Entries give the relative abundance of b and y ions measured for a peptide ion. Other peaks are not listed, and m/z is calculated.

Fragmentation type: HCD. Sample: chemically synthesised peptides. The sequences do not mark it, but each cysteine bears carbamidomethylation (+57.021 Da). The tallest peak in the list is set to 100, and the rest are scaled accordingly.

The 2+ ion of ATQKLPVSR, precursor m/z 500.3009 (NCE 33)
173.092 7 b2
175.119 9 y1
229.640 1 y4^2
262.151 3 y2
301.151 3 b3
350.229 2 y6^2
361.219 2 y3
414.259 3 y7^2
429.246 3 b4
458.272 100 y4
464.782 11 y8^2
542.330 13 b5
571.356 59 y5
699.451 47 y6
827.510 20 y7
928.557 1 y8

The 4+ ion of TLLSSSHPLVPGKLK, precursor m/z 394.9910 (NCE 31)
147.113 15 y1
215.139 42 b2
260.197 17 y2
271.687 24 y5^2
284.529 1 y8^3
328.223 2 b3
388.292 4 y3
426.289 7 y8^2
445.313 11 y4
494.819 13 y9^2
518.295 2 b10^2
538.335 5 y10^2
542.366 100 y5
581.851 18 y11^2
625.367 69 y12^2
641.434 14 y6
681.909 3 y13^2
726.378 1 b7
754.519 5 y7
823.431 1 b8
851.571 71 y8

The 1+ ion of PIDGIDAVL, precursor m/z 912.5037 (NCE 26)
211.144 7 b2
326.171 23 b3
383.193 28 b4
417.234 1 y4
496.277 43 b5
587.340 1 y6
611.304 55 b6
682.341 82 b7
702.367 3 y7
781.409 100 b8

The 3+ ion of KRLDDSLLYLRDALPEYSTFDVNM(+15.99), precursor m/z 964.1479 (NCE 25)
166.053 15 y1
280.096 50 y2
379.165 7 y3
471.274 1 b8^2
494.192 8 y4
513.314 3 b4
552.806 1 b9^2
609.348 1 b10^2
628.341 5 b5
641.260 4 y5
687.399 3 b11^2
742.308 3 y6
744.912 5 b12^2
780.431 7 b13^2
828.457 2 b7
829.340 3 y7
836.973 100 b14^2
885.499 2 b15^2
950.020 16 b16^2
992.403 2 y8
1031.552 19 b17^2
1075.068 6 b18^2
1104.605 1 b9
1121.446 1 y9
1125.592 6 b19^2
1199.126 13 b20^2
1218.498 10 y10
1256.640 23 b21^2
1306.174 28 b22^2
1331.582 1 y11
1363.195 7 b23^2

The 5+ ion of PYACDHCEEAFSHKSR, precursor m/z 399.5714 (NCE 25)
175.119 13 y1
254.473 7 y6^3
261.123 16 b2
262.151 12 y2
264.156 41 y4^2
307.672 57 y5^2
332.160 8 b3
372.642 8 b6^2
381.206 100 y6^2
390.246 23 y3
416.725 70 y7^2
452.657 24 b7^2
481.246 12 y8^2
517.179 55 b8^2
527.305 15 y4
581.700 25 b9^2
614.337 15 y5

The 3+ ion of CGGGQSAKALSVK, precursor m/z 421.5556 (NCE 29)
147.113 49 y1
218.059 5 b2
246.181 5 y2
323.218 4 y6^2
332.102 5 b4
333.213 14 y3
402.253 15 y8^2
409.185 3 b9^2
446.297 5 y4
494.793 28 y10^2
509.243 4 b11^2
517.334 23 y5
523.304 63 y11^2
551.814 100 y12^2
645.429 6 y6
716.466 9 y7
803.499 12 y8

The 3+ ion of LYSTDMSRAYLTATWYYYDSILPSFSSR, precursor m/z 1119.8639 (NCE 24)
175.119 1 y1
262.151 1 y2
277.155 2 b2
340.672 1 y6^2
349.183 6 y3
364.187 1 b3
397.214 1 y7^2
496.251 2 y4
580.261 1 b5
583.283 3 y5
594.771 1 b10^2
651.313 1 b11^2
680.336 100 y6
701.837 1 b12^2
717.849 1 y12^2
737.356 3 b13^2
787.880 5 b14^2
793.420 42 y7
799.380 1 y13^2
880.919 3 b15^2
892.420 1 y14^2
906.504 9 y8
954.435 4 b8
962.451 5 b16^2
993.536 13 y9
1025.472 4 b9
1043.983 4 b17^2
1108.563 20 y10
1125.514 2 b18^2
1183.028 2 b19^2
1188.535 8 b10
1226.544 3 b20^2
1271.627 17 y11
1283.086 1 b21^2
1301.620 9 b11
1324.145 1 y22^2
1339.628 1 b22^2
1402.667 5 b12
1434.690 14 y12
1473.704 6 b13
1497.703 1 y25^2
1541.219 1 y26^2
1574.752 6 b14
1597.753 8 y13
1760.831 4 b15
1783.833 1 y14
1884.880 1 y15
1923.895 2 b16

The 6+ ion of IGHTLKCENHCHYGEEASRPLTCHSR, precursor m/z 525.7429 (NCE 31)
171.113 13 b2
175.119 10 y1
200.109 14 y3^2
262.151 34 y2
280.124 5 y4^2
308.172 16 b3
325.703 5 b6^2
395.537 17 y10^3
399.210 33 y3
409.219 15 b4
435.716 9 y7^2
481.565 6 y12^3
496.559 10 b12^3
500.572 14 y13^3
522.303 5 b5
554.927 15 y14^3
557.283 31 y9^2
559.241 14 y4
592.801 55 y10^2
595.790 7 b10^2
600.613 23 y15^3
612.935 6 b15^3
653.956 9 y16^3
655.949 5 b16^3
657.323 63 y11^2
660.288 11 y5
675.806 6 b11^2
721.844 29 y12^2
737.657 6 y18^3
744.335 8 b12^2
750.355 100 y13^2
831.886 22 y14^2
834.015 12 y20^3
870.425 7 y7
876.713 9 y21^3

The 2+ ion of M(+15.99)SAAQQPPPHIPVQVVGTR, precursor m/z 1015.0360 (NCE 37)
175.119 11 y1
235.075 27 b2
306.112 25 b3
333.188 6 y3
377.149 17 b4
432.257 5 y4
505.208 7 b5
553.327 4 y10^2
601.854 4 y11^2
633.266 5 b6
650.380 40 y12^2
659.383 4 y6
698.907 27 y13^2
855.505 100 y8
968.589 19 y9
1105.648 7 y10
1202.700 35 y11
1299.753 39 y12
1396.806 98 y13
1524.865 6 y14

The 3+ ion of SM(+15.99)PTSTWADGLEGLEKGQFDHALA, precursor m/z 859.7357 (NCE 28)
203.139 4 y2
235.075 100 b2
411.235 17 y4
433.175 4 b4
526.262 8 y5
558.278 2 y10^2
643.330 7 y12^2
673.330 9 y6
707.852 4 y13^2
792.904 9 y15^2
801.389 4 y7
850.418 17 y16^2
858.410 16 y8
885.936 17 y17^2
978.976 19 y18^2
986.505 14 y9
1029.500 14 y19^2
1073.016 24 y20^2
1115.548 15 y10
1123.540 15 y21^2
1172.066 83 y22^2
1228.632 5 y11
1285.654 16 y12
1414.696 10 y13
1584.802 12 y15
1699.829 5 y16
1770.866 7 y17

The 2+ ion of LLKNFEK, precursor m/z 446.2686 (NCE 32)
147.113 70 y1
227.175 18 b2
333.184 15 y5^2
389.727 54 y6^2
423.224 8 y3
537.267 38 y4
665.362 100 y5
745.424 7 b6
778.446 72 y6

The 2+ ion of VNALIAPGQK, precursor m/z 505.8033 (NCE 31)
147.113 32 y1
214.119 68 b2
275.171 4 y2
285.156 65 b3
332.193 5 y3
398.240 12 b4
429.246 100 y4
500.283 64 y5
613.367 71 y6
726.451 31 y7
797.488 49 y8
911.531 15 y9

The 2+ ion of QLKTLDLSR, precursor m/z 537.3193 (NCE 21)
175.119 51 y1
242.150 44 b2
375.235 100 y3
416.748 63 y7^2
473.290 15 y8^2
490.262 11 y4
603.346 17 y5
699.404 35 b6
704.394 83 y6
832.489 86 y7